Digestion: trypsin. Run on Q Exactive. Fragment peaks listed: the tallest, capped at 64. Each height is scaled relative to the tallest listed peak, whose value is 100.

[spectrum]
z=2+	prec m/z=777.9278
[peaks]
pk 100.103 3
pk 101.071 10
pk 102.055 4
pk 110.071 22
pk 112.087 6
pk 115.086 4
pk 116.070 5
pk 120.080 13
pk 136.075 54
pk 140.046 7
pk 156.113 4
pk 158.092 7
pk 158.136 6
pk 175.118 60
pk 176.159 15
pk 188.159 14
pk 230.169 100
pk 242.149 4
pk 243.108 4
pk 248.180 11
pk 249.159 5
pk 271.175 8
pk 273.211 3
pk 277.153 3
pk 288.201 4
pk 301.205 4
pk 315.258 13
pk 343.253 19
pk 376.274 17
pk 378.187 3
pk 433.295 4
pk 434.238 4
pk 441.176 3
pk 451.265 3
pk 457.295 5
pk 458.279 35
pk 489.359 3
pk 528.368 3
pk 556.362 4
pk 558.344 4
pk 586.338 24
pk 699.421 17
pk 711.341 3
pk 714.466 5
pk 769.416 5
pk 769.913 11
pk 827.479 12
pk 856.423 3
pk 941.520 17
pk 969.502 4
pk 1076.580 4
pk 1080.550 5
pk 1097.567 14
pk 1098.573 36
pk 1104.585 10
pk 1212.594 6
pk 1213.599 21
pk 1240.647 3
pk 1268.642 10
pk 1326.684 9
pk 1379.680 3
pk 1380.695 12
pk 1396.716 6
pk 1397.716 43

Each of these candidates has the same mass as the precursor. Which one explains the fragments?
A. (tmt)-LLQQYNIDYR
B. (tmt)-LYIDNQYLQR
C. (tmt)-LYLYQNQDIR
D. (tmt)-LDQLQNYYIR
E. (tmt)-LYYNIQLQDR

Which one? D, (tmt)-LDQLQNYYIR. The b and y ion matches total 3 for A, 3 for B, 4 for C, 14 for D and 3 for E.

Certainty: 99%
Labelled peaks: 175.118 y1; 288.201 y2; 451.265 y3; 856.423 y6; 969.502 y7; 1097.567 y8; 1212.594 y9; 343.253 b1; 458.279 b2; 586.338 b3; 699.421 b4; 827.479 b5; 941.520 b6; 1104.585 b7; 158.092 y1-NH3; 271.175 y2-NH3; 434.238 y3-NH3; 711.341 y5-NH3; 1080.550 y8-NH3; 315.258 a1; 558.344 a3; 769.416 p-NH3++; 242.149 internal-QL; 243.108 internal-QN; 249.159 internal-YI-CO; 277.153 internal-YI; 441.176 internal-NYY; 101.071 imm Q; 112.087 imm R-NH3; 136.075 imm Y; 230.169 tag ion